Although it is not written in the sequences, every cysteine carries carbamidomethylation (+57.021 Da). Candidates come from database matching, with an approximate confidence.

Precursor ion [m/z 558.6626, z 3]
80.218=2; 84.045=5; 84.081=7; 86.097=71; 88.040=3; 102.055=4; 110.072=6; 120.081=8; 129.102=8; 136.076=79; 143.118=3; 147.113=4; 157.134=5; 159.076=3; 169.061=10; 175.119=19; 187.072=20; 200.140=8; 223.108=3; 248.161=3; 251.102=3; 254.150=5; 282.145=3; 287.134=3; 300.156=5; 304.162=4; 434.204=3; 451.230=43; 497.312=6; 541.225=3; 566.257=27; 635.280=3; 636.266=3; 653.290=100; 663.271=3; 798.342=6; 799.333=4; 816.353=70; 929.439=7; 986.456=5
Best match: NINSLHTIHLIGITK
Confidence: 0.60
Other contenders: another sequence or form [0.40]
Observed mass: 1672.966 Da
Interpreted peaks:
80.218=2 unassigned; 84.045=5 unassigned; 84.081=7 Imm-K-17; 86.097=71 Imm-L/I; 88.040=3 unassigned; 102.055=4 unassigned; 110.072=6 Imm-H; 120.081=8 unassigned; 129.102=8 y1-18; 136.076=79 unassigned; 143.118=3 unassigned; 147.113=4 y1; 157.134=5 unassigned; 159.076=3 unassigned; 169.061=10 unassigned; 175.119=19 unassigned; 187.072=20 unassigned; 200.140=8 a2; 223.108=3 unassigned; 248.161=3 y2; 251.102=3 unassigned; 254.150=5 unassigned; 282.145=3 unassigned; 287.134=3 unassigned; 300.156=5 unassigned; 304.162=4 unassigned; 434.204=3 unassigned; 451.230=43 unassigned; 497.312=6 unassigned; 541.225=3 unassigned; 566.257=27 unassigned; 635.280=3 unassigned; 636.266=3 unassigned; 653.290=100 unassigned; 663.271=3 unassigned; 798.342=6 unassigned; 799.333=4 unassigned; 816.353=70 unassigned; 929.439=7 unassigned; 986.456=5 unassigned
Apparently also in the isolation window: EGLYSDFER (2+, m/z 558.25): y1 175.119, b2 187.072, b3 300.156, y2 304.162, y3 451.230, y4 566.257, y5 653.290, y6 816.353, y7 929.439, y8 986.456

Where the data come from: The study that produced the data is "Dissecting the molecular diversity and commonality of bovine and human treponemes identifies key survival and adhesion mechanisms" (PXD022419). Sample details: organism: Treponema phagedenis; material: cell pellet. Peptides were generated by digestion with trypsin. Run on Q Exactive.